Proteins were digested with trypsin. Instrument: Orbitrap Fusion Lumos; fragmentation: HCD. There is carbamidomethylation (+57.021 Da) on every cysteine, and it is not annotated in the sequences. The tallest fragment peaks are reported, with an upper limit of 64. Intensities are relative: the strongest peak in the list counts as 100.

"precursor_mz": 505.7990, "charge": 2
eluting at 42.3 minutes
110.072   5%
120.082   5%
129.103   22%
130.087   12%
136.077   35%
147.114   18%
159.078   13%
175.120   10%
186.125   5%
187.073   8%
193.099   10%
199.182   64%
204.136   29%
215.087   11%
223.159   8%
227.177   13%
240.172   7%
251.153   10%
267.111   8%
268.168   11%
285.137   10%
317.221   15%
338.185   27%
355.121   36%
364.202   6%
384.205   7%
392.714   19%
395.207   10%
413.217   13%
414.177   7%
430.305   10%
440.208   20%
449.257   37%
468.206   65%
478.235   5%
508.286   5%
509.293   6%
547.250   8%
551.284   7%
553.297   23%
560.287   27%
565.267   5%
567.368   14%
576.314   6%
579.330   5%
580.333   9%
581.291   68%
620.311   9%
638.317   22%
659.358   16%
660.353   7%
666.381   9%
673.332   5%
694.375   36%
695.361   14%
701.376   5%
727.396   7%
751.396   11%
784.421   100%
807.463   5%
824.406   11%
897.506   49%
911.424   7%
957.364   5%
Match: ILGCHIIGK
How sure: near certain
Modifications: only the fixed ones
Calculated monoisotopic mass: 1009.5743 Da
Intensity explained: 63%
Cleavages seen: 8 of 8
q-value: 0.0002
Measured neutral mass: 1009.583 Da
Annotation:
immonium H 110.072
y1-H2O 129.103
y1-NH3 130.087
y1 147.114
y2-H2O 186.125
a2 199.182
y2 204.136
internal HI-CO 223.159
b2 227.177
internal HI 251.153
y3 317.221
internal GCH 355.121
y6++ 364.202
y7-NH3++ 384.205
y7++ 392.714
y4 430.305
y8++ 449.257
internal LGCH 468.206
a5 553.297
y5 567.368
b5 581.291
a6 666.381
b6 694.375
y6 727.396
y7 784.421
b7 807.463
y8 897.506